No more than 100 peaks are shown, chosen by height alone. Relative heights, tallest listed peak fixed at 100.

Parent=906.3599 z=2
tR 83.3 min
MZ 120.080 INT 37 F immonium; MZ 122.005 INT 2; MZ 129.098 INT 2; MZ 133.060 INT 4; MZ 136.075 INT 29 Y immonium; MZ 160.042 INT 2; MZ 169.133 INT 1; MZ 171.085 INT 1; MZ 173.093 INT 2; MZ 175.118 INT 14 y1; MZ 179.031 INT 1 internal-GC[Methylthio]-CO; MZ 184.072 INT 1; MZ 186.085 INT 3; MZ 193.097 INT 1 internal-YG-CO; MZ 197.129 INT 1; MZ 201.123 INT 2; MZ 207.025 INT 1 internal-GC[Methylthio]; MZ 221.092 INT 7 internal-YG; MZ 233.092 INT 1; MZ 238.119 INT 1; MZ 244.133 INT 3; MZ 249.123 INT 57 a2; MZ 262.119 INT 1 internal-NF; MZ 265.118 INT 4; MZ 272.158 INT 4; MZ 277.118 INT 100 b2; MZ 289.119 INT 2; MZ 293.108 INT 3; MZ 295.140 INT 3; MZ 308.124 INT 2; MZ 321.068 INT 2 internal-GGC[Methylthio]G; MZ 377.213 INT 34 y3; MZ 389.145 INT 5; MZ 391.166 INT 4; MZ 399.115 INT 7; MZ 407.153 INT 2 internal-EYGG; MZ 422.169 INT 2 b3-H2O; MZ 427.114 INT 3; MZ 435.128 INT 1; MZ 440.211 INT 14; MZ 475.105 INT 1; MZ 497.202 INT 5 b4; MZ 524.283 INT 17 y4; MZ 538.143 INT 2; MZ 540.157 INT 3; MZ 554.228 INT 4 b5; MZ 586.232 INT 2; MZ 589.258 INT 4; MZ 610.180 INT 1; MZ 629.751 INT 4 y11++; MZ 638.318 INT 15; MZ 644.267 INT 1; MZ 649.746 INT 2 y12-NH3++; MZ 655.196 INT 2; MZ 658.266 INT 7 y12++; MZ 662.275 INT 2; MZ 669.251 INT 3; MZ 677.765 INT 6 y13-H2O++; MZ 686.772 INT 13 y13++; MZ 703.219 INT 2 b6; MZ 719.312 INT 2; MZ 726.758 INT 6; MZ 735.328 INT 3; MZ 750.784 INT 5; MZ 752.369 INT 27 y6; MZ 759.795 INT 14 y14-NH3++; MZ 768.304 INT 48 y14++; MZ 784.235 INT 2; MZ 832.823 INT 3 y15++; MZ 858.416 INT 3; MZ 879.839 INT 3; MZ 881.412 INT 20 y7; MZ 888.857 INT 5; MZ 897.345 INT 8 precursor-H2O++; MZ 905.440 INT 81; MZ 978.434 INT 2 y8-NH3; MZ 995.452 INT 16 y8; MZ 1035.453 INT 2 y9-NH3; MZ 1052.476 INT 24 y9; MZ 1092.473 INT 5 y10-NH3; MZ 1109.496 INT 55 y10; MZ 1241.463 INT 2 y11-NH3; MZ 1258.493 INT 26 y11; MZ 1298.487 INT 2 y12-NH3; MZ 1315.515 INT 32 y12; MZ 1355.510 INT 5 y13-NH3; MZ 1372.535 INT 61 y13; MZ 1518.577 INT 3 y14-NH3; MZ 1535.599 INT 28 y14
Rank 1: FEYGGC[Methylthio]GGNENNFTTR (near certain)
Modified residues: methylthio (MMTS) blocking on C6; Calculated mass: 1810.7039 Da; Cleavages seen: 13 of 15

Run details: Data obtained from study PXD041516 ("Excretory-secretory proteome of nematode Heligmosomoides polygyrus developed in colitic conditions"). The material is from Heligmosomoides polygyrus bakeri. Experimental condition: material: excretory-secretory products; time: L4 stage (6 days post infection). The protease used was trypsin. The instrument in this experiment was LTQ Orbitrap Elite.